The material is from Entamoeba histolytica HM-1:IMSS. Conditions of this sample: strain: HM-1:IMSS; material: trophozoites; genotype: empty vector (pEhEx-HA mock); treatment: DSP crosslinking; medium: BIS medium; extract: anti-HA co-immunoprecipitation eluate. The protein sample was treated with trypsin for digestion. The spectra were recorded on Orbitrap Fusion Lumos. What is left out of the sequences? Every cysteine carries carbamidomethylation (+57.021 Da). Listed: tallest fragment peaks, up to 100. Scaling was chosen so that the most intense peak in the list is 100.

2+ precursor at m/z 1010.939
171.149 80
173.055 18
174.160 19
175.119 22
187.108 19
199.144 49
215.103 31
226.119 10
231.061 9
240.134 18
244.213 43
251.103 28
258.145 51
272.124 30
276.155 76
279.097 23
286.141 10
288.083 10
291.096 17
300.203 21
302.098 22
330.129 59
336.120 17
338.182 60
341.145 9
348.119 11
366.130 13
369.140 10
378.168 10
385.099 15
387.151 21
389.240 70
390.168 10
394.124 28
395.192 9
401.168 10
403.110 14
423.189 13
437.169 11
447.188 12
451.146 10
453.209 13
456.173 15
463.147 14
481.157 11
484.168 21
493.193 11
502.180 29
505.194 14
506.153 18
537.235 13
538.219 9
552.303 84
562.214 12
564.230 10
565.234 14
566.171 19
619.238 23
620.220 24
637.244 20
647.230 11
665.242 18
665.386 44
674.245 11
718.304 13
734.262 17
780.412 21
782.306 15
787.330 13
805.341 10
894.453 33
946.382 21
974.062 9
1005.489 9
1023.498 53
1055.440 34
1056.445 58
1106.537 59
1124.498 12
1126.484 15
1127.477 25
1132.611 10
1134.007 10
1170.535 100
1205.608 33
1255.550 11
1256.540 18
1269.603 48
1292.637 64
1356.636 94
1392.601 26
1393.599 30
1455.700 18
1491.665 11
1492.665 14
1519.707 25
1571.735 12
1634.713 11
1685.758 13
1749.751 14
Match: GDVDDYSVM[Oxidation]ENDLYIEK (confident, 99%)
Molecular formula: C86H129N19O35S; Precursor neutral mass: 2019.863 Da
Ion assignments: 173.055 is b2; 258.145 is y2-H2O; 272.124 is b3; 276.155 is y2; 330.129 is internal-DVD; 348.119 is internal-DYS-H2O; 366.130 is internal-DYS; 369.140 is b4-H2O; 387.151 is b4; 389.240 is y3; 394.124 is internal-DDY; 481.157 is internal-DDYS; 484.168 is b5-H2O; 493.193 is internal-VDDY; 502.180 is b5; 506.153 is internal-M[Oxidation]END; 552.303 is y4; 637.244 is a6; 647.230 is b6-H2O; 665.242 is b6; 665.386 is y5; 734.262 is b7-H2O; 780.412 is y6; 894.453 is y7; 1005.489 is y8-H2O; 1023.498 is y8; 1106.537 is y9-CH4SO; 1170.535 is y9; 1205.608 is y10-CH4SO; 1269.603 is y10; 1292.637 is y11-CH4SO; 1356.636 is y11; 1455.700 is y12-CH4SO; 1519.707 is y12; 1634.713 is y13; 1685.758 is y14-CH4SO; 1749.751 is y14